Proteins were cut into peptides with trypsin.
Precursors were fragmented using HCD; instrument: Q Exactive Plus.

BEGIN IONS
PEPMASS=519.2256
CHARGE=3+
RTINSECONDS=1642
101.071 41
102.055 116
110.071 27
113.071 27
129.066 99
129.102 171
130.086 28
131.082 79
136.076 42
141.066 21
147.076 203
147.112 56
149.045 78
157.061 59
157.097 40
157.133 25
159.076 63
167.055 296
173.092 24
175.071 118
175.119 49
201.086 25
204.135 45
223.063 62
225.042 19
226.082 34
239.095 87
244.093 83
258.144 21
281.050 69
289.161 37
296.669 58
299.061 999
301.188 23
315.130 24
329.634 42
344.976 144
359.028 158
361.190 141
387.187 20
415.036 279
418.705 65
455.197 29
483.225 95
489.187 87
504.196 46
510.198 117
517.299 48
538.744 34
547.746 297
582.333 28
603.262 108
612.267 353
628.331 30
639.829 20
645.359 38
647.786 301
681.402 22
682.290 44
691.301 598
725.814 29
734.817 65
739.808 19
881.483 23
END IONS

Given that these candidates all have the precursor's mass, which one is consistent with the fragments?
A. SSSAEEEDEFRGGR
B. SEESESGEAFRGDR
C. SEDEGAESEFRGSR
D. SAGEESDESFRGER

A, which is SSSAEEEDEFRGGR.

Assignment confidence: 99%
Explained peaks:
175.119	y1
289.161	y3
296.669	y5^2
361.190	y6^2
418.705	y7^2
483.225	y8^2
547.746	y9^2
612.267	y10^2
647.786	y11^2
691.301	y12^2
734.817	y13^2
175.071	b2
538.744	y9-H2O^2
603.262	y10-H2O^2
682.290	y12-H2O^2
725.814	y13-H2O^2
157.061	b2-H2O
244.093	b3-H2O
315.130	b4-H2O
147.076	a2
131.082	internal SA-CO
141.066	internal SA-H2O
159.076	internal SA
173.092	internal AE-CO
201.086	internal AE
102.055	E immonium